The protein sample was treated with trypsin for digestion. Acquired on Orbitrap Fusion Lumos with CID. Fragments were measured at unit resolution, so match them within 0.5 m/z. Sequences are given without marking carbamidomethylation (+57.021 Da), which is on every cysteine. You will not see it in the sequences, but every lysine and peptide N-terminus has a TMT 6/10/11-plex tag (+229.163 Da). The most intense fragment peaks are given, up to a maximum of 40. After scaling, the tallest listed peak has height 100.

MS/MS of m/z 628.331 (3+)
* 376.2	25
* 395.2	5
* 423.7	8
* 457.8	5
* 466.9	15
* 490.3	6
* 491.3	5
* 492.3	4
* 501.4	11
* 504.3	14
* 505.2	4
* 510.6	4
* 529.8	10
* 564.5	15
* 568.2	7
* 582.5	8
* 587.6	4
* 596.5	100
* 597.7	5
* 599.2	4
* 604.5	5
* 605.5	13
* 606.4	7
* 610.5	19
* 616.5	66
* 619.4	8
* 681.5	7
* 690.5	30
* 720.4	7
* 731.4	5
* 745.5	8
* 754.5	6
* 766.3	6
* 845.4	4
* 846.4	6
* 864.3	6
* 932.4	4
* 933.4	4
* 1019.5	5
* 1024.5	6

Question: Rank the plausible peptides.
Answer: SLTAENSSGSDTQK
Confidence: near certain, 99%
Not ruled out: none

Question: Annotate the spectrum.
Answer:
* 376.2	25 y1
* 395.2	5 n/a
* 423.7	8 n/a
* 457.8	5 n/a
* 466.9	15 b7++
* 490.3	6 n/a
* 491.3	5 n/a
* 492.3	4 n/a
* 501.4	11 b8-H2O++
* 504.3	14 y2
* 505.2	4 y2 13C
* 510.6	4 n/a
* 529.8	10 b9-H2O++
* 564.5	15 n/a
* 568.2	7 n/a
* 582.5	8 b10++
* 587.6	4 n/a
* 596.5	100 n/a
* 597.7	5 n/a
* 599.2	4 n/a
* 604.5	5 n/a
* 605.5	13 y3
* 606.4	7 n/a
* 610.5	19 n/a
* 616.5	66 n/a
* 619.4	8 n/a
* 681.5	7 n/a
* 690.5	30 b12++
* 720.4	7 y4
* 731.4	5 b5
* 745.5	8 b13-H2O++
* 754.5	6 n/a
* 766.3	6 n/a
* 845.4	4 b6
* 846.4	6 y6-H2O
* 864.3	6 n/a
* 932.4	4 b7
* 933.4	4 y7-H2O
* 1019.5	5 b8
* 1024.5	6 n/a

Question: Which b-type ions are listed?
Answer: b5, b6, b7, b8, b10 and b12.

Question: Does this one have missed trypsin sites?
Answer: Missed cleavages: none.